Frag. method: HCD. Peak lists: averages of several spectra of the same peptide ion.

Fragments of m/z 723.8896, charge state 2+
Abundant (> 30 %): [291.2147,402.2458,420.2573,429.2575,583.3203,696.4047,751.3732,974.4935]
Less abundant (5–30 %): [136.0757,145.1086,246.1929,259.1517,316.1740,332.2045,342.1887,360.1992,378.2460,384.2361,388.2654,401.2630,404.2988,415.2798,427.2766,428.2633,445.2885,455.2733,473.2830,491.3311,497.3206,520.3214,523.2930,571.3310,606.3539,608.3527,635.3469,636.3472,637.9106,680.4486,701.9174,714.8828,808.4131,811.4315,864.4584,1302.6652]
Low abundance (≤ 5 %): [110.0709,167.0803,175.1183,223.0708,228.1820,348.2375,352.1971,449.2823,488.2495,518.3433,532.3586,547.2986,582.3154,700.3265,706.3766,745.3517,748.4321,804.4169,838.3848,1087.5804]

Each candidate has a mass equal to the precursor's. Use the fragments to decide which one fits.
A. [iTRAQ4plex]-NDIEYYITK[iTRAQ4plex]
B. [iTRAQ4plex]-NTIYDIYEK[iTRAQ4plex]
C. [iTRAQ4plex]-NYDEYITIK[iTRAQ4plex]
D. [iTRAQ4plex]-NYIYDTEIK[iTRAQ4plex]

Candidate B.

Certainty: high, 99%
Marked peaks:
y1	291.2147
y3	583.3203
y4	696.4047
b5	751.3732
y2-H2O	402.2458
y6	974.4935
y2	420.2573
y5	811.4315
cleaved tag	145.1086
a3	445.2885
b4	636.3472
p-H2O++	714.8828
imm. Y	136.0757
b2	360.1992
b1	259.1517
b2-H2O	342.1887
b3	473.2830
b6	864.4584
b3-H2O	455.2733
a4	608.3527
a2	332.2045
y7	1087.5804